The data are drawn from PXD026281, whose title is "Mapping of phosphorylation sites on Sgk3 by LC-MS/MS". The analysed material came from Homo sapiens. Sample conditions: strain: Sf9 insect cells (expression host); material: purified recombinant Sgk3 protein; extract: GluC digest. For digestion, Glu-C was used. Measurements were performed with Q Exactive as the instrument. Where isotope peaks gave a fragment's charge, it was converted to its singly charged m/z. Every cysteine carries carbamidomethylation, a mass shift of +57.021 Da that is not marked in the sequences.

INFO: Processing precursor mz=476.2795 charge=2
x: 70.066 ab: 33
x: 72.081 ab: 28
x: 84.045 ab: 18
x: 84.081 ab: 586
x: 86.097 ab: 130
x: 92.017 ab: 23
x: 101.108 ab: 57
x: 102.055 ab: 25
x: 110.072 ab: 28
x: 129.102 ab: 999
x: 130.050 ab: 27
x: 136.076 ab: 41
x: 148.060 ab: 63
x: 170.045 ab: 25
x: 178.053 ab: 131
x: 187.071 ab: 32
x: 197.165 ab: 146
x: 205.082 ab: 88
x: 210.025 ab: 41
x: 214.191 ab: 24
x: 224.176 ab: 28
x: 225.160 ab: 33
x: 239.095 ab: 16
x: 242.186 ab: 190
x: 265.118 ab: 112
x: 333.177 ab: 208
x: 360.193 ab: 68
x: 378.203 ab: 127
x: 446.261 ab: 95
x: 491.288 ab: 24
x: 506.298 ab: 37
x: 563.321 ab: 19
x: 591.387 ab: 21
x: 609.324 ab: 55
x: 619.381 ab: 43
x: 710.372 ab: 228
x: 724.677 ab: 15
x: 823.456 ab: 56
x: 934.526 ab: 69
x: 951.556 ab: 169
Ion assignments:
84.045: immonium E-H2O
84.081: immonium K-NH3
86.097: immonium L/I
101.108: a1+
102.055: immonium E
130.050: y1-H2O+
136.076: immonium Y
148.060: y1+
187.071: y2-H2O+
205.082: y2+
214.191: a2+
224.176: b2-H2O+
225.160: b2-NH3+
242.186: b2+
333.177: y3+
360.193: int ITY-H2O
378.203: int ITY
446.261: y4+
491.288: int ITYL
506.298: b4+
591.387: a5+
609.324: y5+
619.381: b5+
710.372: y6+
823.456: y7+
951.556: precursor+
Peptide call: KITYLKGE - very strong, 99%
Modifications: none
Chemical formula: C44H74N10O13
Matched intensity: 60%
Cleavages seen: 7 of 7
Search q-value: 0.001
Source protein: Glutamyl endopeptidase (sspA, P0C1U8)
Species: Staphylococcus aureus
Neutral mass: 950.544 Da
Residues the ladder does not order: none